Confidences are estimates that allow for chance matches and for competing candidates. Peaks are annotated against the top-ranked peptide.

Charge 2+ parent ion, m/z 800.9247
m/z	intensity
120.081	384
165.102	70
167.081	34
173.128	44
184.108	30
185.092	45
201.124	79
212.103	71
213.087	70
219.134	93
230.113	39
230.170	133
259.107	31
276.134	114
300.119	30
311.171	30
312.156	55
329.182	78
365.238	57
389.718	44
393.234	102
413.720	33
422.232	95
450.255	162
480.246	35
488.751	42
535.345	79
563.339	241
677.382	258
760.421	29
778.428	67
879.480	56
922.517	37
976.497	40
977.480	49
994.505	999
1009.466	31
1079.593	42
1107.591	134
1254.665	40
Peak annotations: 120.081 imm. F | 201.124 y2-18 | 212.103 internal-QT-18 | 219.134 y2 | 230.113 internal-QT | 230.170 whole tag | 276.134 internal-FQ | 329.182 y3-18 | 365.238 a1 | 393.234 b1 | 450.255 b2 | 535.345 a3 | 563.339 b3 | 677.382 b4 | 760.421 b5-18 | 778.428 b5 | 879.480 b6 | 976.497 b7-18 | 977.480 b7-17 | 994.505 b7 | 1079.593 a8 | 1107.591 b8 | 1254.665 b9
Likeliest peptide: [TMT6plex]-YGINTTDIFQTV
Conf.: 0.99
Modified residues: a TMT 6/10/11-plex tag on the N-terminus
Formula: C70[13C]4H114N15[15N]O23
Theoretical neutral mass: 1599.8347 Da
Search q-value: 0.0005
Source protein: Transgelin-2 (TAGLN2, P37802)
Specificity: one end was not made by the enzyme

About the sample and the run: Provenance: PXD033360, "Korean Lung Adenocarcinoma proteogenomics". organism=Homo sapiens. Sample details: material: lung tissue; clinical group: never-smoker lung adenocarcinoma without EGFR or ALK alteration; extract: tryptic peptides, high-pH reversed-phase fraction, global proteome; fraction: 22. The sample was digested using trypsin. Note that the data were acquired on Q Exactive with HCD fragmentation.